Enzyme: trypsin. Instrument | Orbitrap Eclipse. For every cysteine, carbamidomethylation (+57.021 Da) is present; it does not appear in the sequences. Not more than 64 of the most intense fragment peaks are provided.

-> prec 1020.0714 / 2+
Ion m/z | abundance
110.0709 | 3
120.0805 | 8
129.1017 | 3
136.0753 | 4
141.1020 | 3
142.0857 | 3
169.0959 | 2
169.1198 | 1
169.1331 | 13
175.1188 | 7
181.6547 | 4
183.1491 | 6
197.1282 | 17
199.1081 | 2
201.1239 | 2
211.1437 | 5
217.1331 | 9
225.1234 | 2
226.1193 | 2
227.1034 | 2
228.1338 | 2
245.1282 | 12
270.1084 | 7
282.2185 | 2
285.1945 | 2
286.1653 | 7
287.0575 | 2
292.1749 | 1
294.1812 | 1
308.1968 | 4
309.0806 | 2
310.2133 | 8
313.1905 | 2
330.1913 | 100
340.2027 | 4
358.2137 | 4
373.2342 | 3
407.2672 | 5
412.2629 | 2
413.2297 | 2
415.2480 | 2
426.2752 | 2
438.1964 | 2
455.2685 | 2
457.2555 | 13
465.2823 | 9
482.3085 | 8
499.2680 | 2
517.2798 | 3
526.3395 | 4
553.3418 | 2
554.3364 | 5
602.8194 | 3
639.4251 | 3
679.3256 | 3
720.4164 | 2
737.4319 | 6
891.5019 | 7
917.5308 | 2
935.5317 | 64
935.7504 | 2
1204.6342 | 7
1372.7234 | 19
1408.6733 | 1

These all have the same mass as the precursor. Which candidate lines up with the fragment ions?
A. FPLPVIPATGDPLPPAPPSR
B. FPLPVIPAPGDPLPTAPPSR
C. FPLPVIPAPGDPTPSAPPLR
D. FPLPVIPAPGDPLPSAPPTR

Best fit: C

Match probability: 99%
Explained peaks: F immonium (120.0805), y1 (175.1188), a2 (217.1331), internal APG (226.1193), b2 (245.1282), internal PGD (270.1084), internal PLP (308.1968), internal LPV (310.2133), b3-H2O (340.2027), b3 (358.2137), internal PLPV (407.2672), internal PAPGD (438.1964), b4 (455.2685), y4-NH3 (465.2823), y4 (482.3085), a5 (526.3395), y5 (553.3418), b5 (554.3364), y12++ (602.8194), y7 (737.4319), y9-H2O (917.5308), y9 (935.5317), y12 (1204.6342), y14 (1372.7234)